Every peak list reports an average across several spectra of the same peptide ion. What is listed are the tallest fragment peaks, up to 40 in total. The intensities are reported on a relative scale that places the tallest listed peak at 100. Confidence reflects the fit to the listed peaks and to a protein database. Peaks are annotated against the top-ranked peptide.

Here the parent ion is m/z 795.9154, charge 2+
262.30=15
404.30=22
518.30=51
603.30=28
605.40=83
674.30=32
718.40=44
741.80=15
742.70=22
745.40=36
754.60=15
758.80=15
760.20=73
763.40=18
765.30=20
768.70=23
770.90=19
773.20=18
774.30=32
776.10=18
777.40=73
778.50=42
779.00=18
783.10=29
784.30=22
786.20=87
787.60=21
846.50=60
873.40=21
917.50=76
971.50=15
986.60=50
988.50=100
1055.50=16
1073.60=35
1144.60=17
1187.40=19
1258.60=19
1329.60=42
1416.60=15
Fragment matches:
* 262.30 = y2 +SR
* 404.30 = y4 +AA
* 518.30 = y5 +N
* 605.40 = y6 +S
* 718.40 = y7 +L
* 846.50 = y8 +Q
* 917.50 = y9 +A
* 988.50 = y10 +A
* 1144.60 = y12 +GV
* 603.30 = b6
* 674.30 = b7 +A
* 745.40 = b8 +A
* 873.40 = b9 +Q
* 986.60 = b10 +L
* 1073.60 = b11 +S
* 1258.60 = b13 +NA
* 1329.60 = b14 +A
* 1416.60 = b15 +S
* 971.50 = y10-NH3
* 1055.50 = b11-H2O
Candidates:
* LADFGVAAQLSNAASR (confidence 0.99)
Cleavages seen: 11 of 15
From protein: Serine/threonine-protein kinase sid1 (sid1, O14305)
Order not fixed by the main ion series: L1-F4, G5-V6

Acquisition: The biological source of the sample is Schizosaccharomyces pombe. Fragment ions were generated by CID. Fragment m/z values are accurate only to about 0.5.